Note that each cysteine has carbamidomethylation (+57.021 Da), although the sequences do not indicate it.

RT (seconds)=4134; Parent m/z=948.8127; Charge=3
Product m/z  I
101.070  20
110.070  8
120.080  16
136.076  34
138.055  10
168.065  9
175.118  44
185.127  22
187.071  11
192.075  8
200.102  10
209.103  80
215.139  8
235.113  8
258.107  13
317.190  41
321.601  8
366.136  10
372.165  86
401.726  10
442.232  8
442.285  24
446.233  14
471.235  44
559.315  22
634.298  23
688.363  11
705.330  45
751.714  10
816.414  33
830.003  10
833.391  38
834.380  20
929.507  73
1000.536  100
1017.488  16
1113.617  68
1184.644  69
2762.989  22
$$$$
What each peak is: 175.118 y1 | 317.190 y3 | 446.233 y4 | 559.315 y5 | 688.363 y6 | 816.414 y7 | 929.507 y8 | 1000.536 y9 | 1113.617 y10 | 1184.644 y11 | 209.103 b2 | 372.165 b3 | 471.235 b4 | 634.298 b5 | 705.330 b6 | 833.391 b7 | 185.127 internal-IA | 187.071 internal-AD | 200.102 internal-AQ | 258.107 internal-QE | 101.070 Imm-Q | 110.070 Imm-H | 136.076 Imm-Y
Assignment: AHYVYAQIADAQNNTALAIQELEAAR
Estimated probability: 99%
Mods: none
Precursor error: -1.4 ppm
Backbone bonds with an ion: 16 of 25
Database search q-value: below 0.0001
Protein: Uncharacterized protein (HMPREF9195_01049, A0AA87TF90)
Protein positions: 301-326

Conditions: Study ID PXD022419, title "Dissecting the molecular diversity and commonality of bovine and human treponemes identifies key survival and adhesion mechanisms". Recorded for this sample: material: cell pellet. Proteolysis was carried out with trypsin. Mass spectrometer: Q Exactive.